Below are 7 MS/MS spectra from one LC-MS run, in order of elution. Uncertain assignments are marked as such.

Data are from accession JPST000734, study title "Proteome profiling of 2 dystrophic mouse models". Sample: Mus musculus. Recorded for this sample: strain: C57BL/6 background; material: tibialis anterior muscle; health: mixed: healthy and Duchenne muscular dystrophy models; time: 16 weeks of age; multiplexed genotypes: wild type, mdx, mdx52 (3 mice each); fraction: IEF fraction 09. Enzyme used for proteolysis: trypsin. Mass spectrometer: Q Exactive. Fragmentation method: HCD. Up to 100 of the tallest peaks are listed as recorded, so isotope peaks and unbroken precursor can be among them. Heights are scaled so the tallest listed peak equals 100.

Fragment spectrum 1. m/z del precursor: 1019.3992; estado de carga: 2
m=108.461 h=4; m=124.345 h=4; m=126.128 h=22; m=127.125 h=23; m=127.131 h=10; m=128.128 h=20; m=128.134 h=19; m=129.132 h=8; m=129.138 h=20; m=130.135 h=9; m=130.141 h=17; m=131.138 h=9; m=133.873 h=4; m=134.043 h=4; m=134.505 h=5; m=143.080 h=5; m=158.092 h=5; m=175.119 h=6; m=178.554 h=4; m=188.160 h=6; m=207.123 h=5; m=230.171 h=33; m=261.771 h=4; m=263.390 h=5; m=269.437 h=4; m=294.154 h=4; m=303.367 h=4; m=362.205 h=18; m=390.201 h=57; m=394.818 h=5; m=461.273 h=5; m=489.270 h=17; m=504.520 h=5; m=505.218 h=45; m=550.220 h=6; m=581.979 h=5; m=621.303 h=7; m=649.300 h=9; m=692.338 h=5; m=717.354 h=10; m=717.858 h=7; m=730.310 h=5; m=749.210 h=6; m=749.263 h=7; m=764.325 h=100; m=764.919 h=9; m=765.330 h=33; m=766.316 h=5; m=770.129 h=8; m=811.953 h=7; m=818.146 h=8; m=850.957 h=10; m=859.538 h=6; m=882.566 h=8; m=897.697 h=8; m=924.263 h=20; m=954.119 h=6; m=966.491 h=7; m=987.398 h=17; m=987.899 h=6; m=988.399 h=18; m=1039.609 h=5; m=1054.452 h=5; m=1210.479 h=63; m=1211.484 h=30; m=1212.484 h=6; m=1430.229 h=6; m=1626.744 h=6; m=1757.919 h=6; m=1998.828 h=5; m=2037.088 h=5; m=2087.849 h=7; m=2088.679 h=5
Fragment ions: y1 175.119 | b1 390.201 | b2 489.270 | b3 649.300 | b4 764.325 | y1-17 158.092 | y4-64 505.218 | y11-64 1210.479 | a1 362.205 | a2 461.273 | a3 621.303 | parent-64(2+) 987.398 | tag ion 230.171 | reporter 126.128 | reporter 127.125 | reporter 127.131 | reporter 128.128 | reporter 128.134 | reporter 129.132 | reporter 129.138 | reporter 130.135 | reporter 130.141 | reporter 131.138 | b4 M+1 765.330 | parent-64(2+) M+1 987.899 | y11-64 M+1 1211.484 | y11-64 M+2 1212.484
Rank 1: [TMT6plex]-C[Carbamidomethyl]VC[Carbamidomethyl]DPGYSGEDC[Carbamidomethyl]SM[Oxidation]R (highly likely)

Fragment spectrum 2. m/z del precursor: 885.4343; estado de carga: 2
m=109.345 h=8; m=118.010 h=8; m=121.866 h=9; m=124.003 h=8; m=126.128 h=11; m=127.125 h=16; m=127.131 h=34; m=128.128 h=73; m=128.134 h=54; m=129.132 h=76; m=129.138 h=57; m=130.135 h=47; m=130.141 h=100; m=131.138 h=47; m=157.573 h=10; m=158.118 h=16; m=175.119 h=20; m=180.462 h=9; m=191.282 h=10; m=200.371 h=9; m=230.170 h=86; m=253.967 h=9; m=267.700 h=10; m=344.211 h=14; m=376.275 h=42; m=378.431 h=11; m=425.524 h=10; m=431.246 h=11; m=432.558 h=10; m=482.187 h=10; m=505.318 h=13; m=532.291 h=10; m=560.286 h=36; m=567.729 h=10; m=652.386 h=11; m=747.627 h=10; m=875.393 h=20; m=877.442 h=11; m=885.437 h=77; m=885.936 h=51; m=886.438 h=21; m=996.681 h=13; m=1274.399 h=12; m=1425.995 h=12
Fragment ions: y1 376.275 | y2 505.318 | y3 652.386 | b1 344.211 | b2 431.246 | b3 560.286 | b6 875.393 | a3 532.291 | parent(2+) 885.437 | tag ion 230.170 | reporter 126.128 | reporter 127.125 | reporter 127.131 | reporter 128.128 | reporter 128.134 | reporter 129.132 | reporter 129.138 | reporter 130.135 | reporter 130.141 | reporter 131.138 | parent(2+) M+1 885.936 | parent(2+) M+2 886.438
Rank 1: [TMT6plex]-NSEAEDQDFEK[TMT6plex] (almost certain)

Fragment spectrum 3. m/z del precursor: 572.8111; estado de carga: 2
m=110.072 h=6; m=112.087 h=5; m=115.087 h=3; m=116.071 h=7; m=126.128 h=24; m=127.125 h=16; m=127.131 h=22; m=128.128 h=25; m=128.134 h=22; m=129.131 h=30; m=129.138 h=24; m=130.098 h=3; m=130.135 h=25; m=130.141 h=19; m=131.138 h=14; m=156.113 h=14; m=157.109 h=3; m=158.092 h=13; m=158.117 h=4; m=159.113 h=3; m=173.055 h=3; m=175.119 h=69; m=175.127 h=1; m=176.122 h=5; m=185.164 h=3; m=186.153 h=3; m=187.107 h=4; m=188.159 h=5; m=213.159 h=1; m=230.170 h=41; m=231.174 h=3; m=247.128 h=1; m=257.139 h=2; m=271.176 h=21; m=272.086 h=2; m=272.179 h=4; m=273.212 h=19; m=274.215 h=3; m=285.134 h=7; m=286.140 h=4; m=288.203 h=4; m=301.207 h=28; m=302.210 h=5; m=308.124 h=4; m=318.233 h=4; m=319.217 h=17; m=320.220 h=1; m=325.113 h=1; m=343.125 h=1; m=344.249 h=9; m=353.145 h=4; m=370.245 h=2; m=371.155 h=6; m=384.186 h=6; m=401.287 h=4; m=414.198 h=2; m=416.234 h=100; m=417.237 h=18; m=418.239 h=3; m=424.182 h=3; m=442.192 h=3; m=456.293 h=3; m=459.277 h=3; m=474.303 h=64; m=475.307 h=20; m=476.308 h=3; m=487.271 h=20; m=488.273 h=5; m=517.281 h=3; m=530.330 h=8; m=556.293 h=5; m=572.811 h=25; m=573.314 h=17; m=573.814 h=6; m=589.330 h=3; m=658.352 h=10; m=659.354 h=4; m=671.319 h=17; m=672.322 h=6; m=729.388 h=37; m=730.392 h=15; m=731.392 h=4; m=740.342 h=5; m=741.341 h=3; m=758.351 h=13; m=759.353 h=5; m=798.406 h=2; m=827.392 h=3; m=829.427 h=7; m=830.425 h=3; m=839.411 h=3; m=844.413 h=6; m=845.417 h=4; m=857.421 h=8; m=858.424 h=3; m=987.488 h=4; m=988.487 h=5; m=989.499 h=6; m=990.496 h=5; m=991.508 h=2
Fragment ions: y1 175.119 | y6 729.388 | y7 844.413 | b1 301.207 | b2 416.234 | y1-18 157.109 | y1-17 158.092 | y7-17 827.392 | y7-17(2+) 414.198 | a1 273.212 | parent(2+) 572.811 | int(ESPQ) 442.192 | imm R-17 112.087 | tag ion 230.170 | reporter 126.128 | reporter 127.125 | reporter 127.131 | reporter 128.128 | reporter 128.134 | reporter 129.131 | reporter 129.138 | reporter 130.135 | reporter 130.141 | reporter 131.138 | y1 M+1 176.122 | tag ion M+1 231.174 | a1 M+1 274.215 | b1 M+1 302.210 | b2 M+1 417.237 | b2 M+2 418.239 | parent(2+) M+1 573.314 | parent(2+) M+2 573.814 | y6 M+1 730.392 | y6 M+2 731.392 | y7 M+1 845.417
Rank 1: [TMT6plex]-ADLESPQR (about even)

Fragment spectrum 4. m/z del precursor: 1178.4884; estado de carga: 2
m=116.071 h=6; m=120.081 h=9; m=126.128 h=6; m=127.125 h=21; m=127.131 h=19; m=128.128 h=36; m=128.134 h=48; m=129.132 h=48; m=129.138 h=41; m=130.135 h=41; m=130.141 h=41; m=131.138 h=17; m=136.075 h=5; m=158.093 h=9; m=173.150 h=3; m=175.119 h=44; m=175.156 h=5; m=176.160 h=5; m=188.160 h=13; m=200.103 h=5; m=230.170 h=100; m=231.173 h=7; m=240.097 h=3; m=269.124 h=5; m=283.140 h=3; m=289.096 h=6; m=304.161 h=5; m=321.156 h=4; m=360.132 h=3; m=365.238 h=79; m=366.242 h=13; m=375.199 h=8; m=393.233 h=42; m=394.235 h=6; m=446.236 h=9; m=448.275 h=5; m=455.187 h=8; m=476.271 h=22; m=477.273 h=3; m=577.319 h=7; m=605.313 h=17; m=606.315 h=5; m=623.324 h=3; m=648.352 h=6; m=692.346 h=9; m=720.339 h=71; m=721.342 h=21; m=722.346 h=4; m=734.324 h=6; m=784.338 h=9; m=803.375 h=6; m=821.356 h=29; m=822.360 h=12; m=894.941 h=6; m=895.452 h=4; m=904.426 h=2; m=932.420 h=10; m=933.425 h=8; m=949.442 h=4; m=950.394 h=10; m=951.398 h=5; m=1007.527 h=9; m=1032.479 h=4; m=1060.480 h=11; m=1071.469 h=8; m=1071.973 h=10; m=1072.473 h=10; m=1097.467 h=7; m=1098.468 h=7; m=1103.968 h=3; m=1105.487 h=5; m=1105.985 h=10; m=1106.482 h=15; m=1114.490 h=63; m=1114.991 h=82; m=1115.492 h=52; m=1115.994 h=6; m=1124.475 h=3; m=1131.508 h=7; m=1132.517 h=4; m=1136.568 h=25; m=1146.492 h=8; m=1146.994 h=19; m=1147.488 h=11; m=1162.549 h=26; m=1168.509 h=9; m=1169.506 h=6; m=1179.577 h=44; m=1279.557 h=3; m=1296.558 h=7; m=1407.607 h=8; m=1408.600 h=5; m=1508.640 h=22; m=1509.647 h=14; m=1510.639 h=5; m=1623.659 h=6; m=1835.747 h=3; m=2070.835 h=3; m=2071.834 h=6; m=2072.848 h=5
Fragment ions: y1 175.119 | y2 304.161 | y3 375.199 | y4 446.236 | y6 734.324 | y7 821.356 | y8 950.394 | y9 1097.467 | y10 1168.509 | y11 1296.558 | b1 393.233 | b4 784.338 | y1-17 158.093 | y12-18 1407.607 | y13-64 1508.640 | y14-64 1623.659 | b2-64 476.271 | b3-64 605.313 | b4-64 720.339 | b7-64 1124.475 | a1 365.238 | parent-64(2+) 1146.492 | int(C[Carbamidomethyl]QA) 360.132 | imm F 120.081 | imm Y 136.075 | tag ion 230.170 | reporter 126.128 | reporter 127.125 | reporter 127.131 | reporter 128.128 | reporter 128.134 | reporter 129.132 | reporter 129.138 | reporter 130.135 | reporter 130.141 | reporter 131.138 | tag ion M+1 231.173 | a1 M+1 366.242 | b1 M+1 394.235 | b2-64 M+1 477.273 | b3-64 M+1 606.315 | b4-64 M+1 721.342 | b4-64 M+2 722.346 | y7 M+1 822.360 | y8 M+1 951.398 | y9 M+1 1098.468 | parent-64(2+) M+1 1146.994 | parent-64(2+) M+2 1147.488 | y10 M+1 1169.506 | y12-18 M+1 1408.600 | y13-64 M+1 1509.647 | y13-64 M+2 1510.639
Rank 1: [TMT6plex]-YM[Oxidation]EDM[Oxidation]EQAFESC[Carbamidomethyl]QAAER (almost certain)

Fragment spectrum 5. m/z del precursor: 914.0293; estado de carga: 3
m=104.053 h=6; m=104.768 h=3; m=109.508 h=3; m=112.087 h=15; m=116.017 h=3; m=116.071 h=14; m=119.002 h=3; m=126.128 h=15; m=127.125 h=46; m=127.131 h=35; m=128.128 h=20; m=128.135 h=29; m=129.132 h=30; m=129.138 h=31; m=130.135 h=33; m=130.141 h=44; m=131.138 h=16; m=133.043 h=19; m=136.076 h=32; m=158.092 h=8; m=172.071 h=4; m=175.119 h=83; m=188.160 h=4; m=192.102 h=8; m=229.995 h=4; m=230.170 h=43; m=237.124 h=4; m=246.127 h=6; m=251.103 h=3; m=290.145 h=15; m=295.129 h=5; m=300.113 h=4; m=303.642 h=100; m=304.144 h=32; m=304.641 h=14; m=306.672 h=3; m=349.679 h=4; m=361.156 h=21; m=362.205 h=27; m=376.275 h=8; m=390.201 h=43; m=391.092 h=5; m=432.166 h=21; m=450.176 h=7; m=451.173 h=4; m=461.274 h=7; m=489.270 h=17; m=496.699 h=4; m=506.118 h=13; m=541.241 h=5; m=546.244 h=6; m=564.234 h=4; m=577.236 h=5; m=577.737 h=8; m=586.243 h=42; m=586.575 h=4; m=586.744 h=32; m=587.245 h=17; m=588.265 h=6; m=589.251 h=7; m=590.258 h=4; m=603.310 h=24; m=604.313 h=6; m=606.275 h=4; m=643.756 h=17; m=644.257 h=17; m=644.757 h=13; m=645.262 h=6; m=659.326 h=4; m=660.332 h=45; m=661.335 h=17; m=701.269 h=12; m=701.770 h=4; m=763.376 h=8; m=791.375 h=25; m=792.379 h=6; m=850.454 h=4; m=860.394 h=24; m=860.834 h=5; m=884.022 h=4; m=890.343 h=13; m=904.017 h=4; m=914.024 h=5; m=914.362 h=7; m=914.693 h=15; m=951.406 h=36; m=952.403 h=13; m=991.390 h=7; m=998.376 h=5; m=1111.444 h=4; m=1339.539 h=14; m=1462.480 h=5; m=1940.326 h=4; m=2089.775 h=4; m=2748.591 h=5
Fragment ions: y1 175.119 | y2 290.145 | y4 606.275 | y4(2+) 303.642 | y5(2+) 361.156 | y9(2+) 586.243 | y10(2+) 643.756 | y11(2+) 701.269 | b1 390.201 | b2 489.270 | b3 603.310 | b4 660.332 | b5 791.375 | b6 951.406 | b9 1339.539 | y1-17 158.092 | y4-18 588.265 | y4-17 589.251 | y4-17(2+) 295.129 | y7-17 890.343 | y8-17 991.390 | y9-18(2+) 577.236 | a1 362.205 | a2 461.274 | a5 763.376 | parent(3+) 914.024 | int(NG) 172.071 | int(C[Carbamidomethyl]DD) 391.092 | int(DC[Carbamidomethyl]R) 432.166 | int(C[Carbamidomethyl]DDD) 506.118 | imm M 104.053 | imm R-17 112.087 | imm C(cam) 133.043 | imm Y 136.076 | tag ion 230.170 | reporter 126.128 | reporter 127.125 | reporter 127.131 | reporter 128.128 | reporter 128.135 | reporter 129.132 | reporter 129.138 | reporter 130.135 | reporter 130.141 | reporter 131.138 | y4(2+) M+1 304.144 | y9(2+) M+1 586.744 | y9(2+) M+2 587.245 | y4-17 M+1 590.258 | b3 M+1 604.313 | y10(2+) M+1 644.257 | y10(2+) M+2 644.757 | y10(2+) M+3 645.262 | b4 M+1 661.335 | y11(2+) M+1 701.770 | b5 M+1 792.379 | parent(3+) M+1 914.362 | parent(3+) M+2 914.693 | b6 M+1 952.403
Rank 1: [TMT6plex]-C[Carbamidomethyl]VNGMC[Carbamidomethyl]IC[Carbamidomethyl]DDDYTGEDC[Carbamidomethyl]RDR (almost certain)

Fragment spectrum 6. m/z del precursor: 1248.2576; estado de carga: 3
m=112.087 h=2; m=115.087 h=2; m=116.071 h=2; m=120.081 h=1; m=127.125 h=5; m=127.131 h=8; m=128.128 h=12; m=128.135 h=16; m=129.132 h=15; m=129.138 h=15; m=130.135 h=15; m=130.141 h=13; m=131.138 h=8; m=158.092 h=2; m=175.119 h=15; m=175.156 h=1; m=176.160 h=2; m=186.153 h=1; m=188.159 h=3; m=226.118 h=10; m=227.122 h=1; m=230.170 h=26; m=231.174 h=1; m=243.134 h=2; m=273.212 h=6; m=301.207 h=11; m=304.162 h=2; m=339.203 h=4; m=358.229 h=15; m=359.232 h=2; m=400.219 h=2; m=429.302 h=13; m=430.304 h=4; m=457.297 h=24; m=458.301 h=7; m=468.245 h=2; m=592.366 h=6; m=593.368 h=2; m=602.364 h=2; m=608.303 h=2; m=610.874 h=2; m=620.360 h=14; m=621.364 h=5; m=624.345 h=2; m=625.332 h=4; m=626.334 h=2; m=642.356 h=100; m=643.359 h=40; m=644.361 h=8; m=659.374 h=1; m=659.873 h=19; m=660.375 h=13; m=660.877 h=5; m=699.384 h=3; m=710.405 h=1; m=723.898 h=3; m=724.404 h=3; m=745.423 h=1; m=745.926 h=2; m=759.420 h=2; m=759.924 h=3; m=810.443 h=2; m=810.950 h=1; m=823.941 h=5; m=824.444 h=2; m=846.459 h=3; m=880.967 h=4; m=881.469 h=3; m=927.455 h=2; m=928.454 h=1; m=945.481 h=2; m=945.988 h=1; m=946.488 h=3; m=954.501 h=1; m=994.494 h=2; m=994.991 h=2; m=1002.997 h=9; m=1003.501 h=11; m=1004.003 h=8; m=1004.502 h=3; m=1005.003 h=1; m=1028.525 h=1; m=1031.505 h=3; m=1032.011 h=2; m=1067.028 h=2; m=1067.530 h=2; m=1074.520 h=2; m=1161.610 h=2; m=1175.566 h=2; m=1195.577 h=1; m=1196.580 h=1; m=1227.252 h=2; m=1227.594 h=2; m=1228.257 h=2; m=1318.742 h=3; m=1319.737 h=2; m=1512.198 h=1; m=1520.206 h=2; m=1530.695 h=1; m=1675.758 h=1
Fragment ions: y1 175.119 | y2 304.162 | y5 642.356 | b1 301.207 | b2 358.229 | b3 457.297 | b4 620.360 | b6 846.459 | b7(2+) 602.364 | b8 1318.742 | b8(2+) 659.873 | b9(2+) 723.898 | b10(2+) 759.420 | b11(2+) 823.941 | b12(2+) 880.967 | b13(2+) 945.481 | b14(2+) 1002.997 | b15(2+) 1031.505 | b16(2+) 1067.028 | b18(2+) 1195.577 | y1-17 158.092 | y3-17 400.219 | y5-18 624.345 | y5-17 625.332 | y8-64 927.455 | y9-64 1074.520 | y10-64 1175.566 | b14-17(2+) 994.494 | a1 273.212 | a3 429.302 | a4 592.366 | int(PQ) 226.118 | int(LE) 243.134 | int(PQL) 339.203 | int(PQLE) 468.245 | int(PEK[TMT6plex]D) 699.384 | imm R-17 112.087 | imm F 120.081 | tag ion 230.170 | reporter 127.125 | reporter 127.131 | reporter 128.128 | reporter 128.135 | reporter 129.132 | reporter 129.138 | reporter 130.135 | reporter 130.141 | reporter 131.138 | int(PQ) M+1 227.122 | tag ion M+1 231.174 | b2 M+1 359.232 | a3 M+1 430.304 | b3 M+1 458.301 | a4 M+1 593.368 | b4 M+1 621.364 | y5-17 M+1 626.334 | y5 M+1 643.359 | y5 M+2 644.361 | b8(2+) M+1 660.375 | b8(2+) M+2 660.877 | b9(2+) M+1 724.404 | b10(2+) M+1 759.924 | b11(2+) M+1 824.444 | b12(2+) M+1 881.469 | y8-64 M+1 928.454 | b13(2+) M+1 945.988 | b14-17(2+) M+1 994.991 | b14(2+) M+1 1003.501 | b14(2+) M+2 1004.003 | b14(2+) M+3 1004.502 | b15(2+) M+1 1032.011 | b16(2+) M+1 1067.530 | b8 M+1 1319.737
Rank 1: [TMT6plex]-AGVYPEK[TMT6plex]DQAENEDGAQENTFSM[Oxidation]DPQLER (almost certain)

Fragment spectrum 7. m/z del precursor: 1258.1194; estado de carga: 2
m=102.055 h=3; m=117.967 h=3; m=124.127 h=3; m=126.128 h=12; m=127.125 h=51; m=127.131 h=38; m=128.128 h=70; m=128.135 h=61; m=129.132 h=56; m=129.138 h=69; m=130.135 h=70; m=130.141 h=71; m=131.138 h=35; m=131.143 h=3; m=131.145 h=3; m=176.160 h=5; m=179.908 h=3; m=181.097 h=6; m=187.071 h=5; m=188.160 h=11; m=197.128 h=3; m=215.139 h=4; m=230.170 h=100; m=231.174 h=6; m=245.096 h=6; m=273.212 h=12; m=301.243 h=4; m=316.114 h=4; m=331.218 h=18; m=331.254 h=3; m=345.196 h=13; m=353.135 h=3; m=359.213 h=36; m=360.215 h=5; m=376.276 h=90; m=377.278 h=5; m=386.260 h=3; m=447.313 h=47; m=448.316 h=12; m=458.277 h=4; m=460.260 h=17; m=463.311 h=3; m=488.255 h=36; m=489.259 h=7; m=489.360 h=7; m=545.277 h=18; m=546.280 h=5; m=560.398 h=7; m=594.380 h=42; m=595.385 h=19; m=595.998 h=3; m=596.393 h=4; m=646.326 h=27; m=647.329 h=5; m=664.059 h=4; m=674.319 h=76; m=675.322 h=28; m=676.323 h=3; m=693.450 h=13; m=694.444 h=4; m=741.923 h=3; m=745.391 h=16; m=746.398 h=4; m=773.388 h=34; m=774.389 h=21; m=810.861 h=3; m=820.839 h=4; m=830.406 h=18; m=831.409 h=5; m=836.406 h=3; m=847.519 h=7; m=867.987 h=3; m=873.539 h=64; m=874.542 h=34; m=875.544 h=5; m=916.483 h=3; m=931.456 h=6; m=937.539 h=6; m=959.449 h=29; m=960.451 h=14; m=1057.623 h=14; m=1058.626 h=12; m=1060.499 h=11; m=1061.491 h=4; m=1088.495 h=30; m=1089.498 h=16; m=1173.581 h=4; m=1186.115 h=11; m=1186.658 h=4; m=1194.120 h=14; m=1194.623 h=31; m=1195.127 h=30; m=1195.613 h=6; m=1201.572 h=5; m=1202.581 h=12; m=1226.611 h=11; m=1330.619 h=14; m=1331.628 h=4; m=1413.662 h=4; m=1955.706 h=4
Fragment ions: y1 376.276 | y2 447.313 | y3 594.380 | y4 693.450 | y6 937.539 | b1 359.213 | b2 488.255 | b3 545.277 | b4 674.319 | b5 773.388 | b6 830.406 | b7 959.449 | b8 1088.495 | b9 1201.572 | b10 1330.619 | y6-64 873.539 | b11-64 1413.662 | a1 331.218 | a2 460.260 | a4 646.326 | a5 745.391 | a7 931.456 | a8 1060.499 | a9 1173.581 | int(EG) 187.071 | int(PM[Oxidation]) 245.096 | int(EGE) 316.114 | imm E 102.055 | tag ion 230.170 | reporter 126.128 | reporter 127.125 | reporter 127.131 | reporter 128.128 | reporter 128.135 | reporter 129.132 | reporter 129.138 | reporter 130.135 | reporter 130.141 | reporter 131.138 | reporter 131.143 | reporter 131.145 | tag ion M+1 231.174 | b1 M+1 360.215 | y1 M+1 377.278 | y2 M+1 448.316 | b2 M+1 489.259 | b3 M+1 546.280 | y3 M+1 595.385 | y3 M+2 596.393 | a4 M+1 647.329 | b4 M+1 675.322 | b4 M+2 676.323 | a5 M+1 746.398 | b5 M+1 774.389 | b6 M+1 831.409 | y6-64 M+1 874.542 | y6-64 M+2 875.544 | b7 M+1 960.451 | b8 M+1 1089.498 | b10 M+1 1331.628
Rank 1: [TMT6plex]-EEGEVGEEIEM[Oxidation]TPM[Oxidation]VFAK[TMT6plex] (almost certain)